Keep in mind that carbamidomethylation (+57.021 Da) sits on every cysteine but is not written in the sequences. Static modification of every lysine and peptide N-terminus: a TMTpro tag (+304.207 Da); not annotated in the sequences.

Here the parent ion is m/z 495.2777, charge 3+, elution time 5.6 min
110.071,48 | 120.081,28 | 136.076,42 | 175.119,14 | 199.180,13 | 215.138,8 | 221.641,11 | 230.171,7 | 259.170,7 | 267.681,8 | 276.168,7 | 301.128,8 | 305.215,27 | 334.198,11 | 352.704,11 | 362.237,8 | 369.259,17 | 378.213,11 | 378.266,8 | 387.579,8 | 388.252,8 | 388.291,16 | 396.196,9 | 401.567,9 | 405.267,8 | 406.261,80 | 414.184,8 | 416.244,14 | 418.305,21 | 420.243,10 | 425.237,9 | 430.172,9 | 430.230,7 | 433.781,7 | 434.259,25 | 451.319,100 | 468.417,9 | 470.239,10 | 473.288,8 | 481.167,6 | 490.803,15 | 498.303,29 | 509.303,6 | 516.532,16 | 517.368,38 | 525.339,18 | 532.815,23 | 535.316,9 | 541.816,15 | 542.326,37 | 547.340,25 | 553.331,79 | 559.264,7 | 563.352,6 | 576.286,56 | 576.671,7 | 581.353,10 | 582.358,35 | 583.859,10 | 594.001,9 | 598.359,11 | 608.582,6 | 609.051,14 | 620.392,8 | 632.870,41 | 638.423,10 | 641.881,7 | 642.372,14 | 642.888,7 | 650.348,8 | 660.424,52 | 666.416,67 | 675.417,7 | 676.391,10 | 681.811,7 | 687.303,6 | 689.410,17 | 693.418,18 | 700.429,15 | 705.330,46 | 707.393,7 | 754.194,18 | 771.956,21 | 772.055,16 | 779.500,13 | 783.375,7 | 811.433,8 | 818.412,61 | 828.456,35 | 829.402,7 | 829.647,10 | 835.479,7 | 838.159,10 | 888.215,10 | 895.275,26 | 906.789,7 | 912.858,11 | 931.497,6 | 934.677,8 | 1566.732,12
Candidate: TFLLEYHTR
Match confidence: high
Modified residues: only the fixed ones | Chemical formula: C63[13C]7H107N15[15N]2O18 | Precursor mass error: -2.9 ppm | Matched intensity: 36% | Cleavages seen: 7 of 8 | Protein: Sorting nexin-32 (SNX32, Q86XE0) | Observed mass: 1482.811 Da
Peak assignments:
- y1 +R, 175.119
- y2 +T, 276.168
- y4 +YH, 576.286
- y5 +E, 705.330
- y6 +L, 818.412
- y7 +L, 931.497
- b1 +T, 406.261
- b2 +F, 553.331
- b3 +L, 666.416
- b4 +L, 779.500
- y3-NH3, 396.196
- y4-NH3, 559.264
- b2-H2O, 535.316
- a1, 378.266
- a2, 525.339
- a3, 638.423
- internal EYH, 430.172
- H immonium, 110.071
- F immonium, 120.081
- Y immonium, 136.076
- cleaved tag, 305.215

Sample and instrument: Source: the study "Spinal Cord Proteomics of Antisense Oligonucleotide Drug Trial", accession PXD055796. The sample was sourced from Homo sapiens. Recorded for this sample: run type: fraction series; material: spinal cord tissue; extract: high-pH reversed-phase peptide fraction; fraction: 06. enzyme=trypsin. Instrument and fragmentation method: Orbitrap Astral, HCD.